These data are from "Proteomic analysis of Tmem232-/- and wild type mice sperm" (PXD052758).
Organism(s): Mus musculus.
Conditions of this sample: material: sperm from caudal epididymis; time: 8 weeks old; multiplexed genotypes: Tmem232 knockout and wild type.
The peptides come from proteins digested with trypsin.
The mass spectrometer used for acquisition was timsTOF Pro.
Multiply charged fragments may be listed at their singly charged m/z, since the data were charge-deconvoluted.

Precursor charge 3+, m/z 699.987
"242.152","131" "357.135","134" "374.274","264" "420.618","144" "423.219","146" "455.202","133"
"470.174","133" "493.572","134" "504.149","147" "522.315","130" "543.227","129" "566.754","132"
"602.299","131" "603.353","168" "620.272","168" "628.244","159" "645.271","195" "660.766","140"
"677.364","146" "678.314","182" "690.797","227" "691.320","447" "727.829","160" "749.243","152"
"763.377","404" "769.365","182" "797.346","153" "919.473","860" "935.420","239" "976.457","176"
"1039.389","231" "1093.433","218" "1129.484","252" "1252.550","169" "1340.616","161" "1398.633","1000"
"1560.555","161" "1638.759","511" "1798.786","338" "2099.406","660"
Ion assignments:
y3	374.274
y7-NH3++	423.219
b5-H2O	543.227
y5	603.353
y6	763.377
y14++	769.365
y8	919.473
y17++	935.420
y15	1638.759
y16	1798.786
Assignment: DLAC[+57.0215]TSSDDTIGVC[+57.0215]NDVKK (0.90)
Mods: carbamidomethylation on C4 and carbamidomethylation on C14
Explained intensity: 33%
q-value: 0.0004
Organism: Mus musculus
Precursor neutral mass: 2096.939 Da
Residues whose order the peaks leave open: D1-L2, S6-I11, G12-V13, N15-D16, V17-K19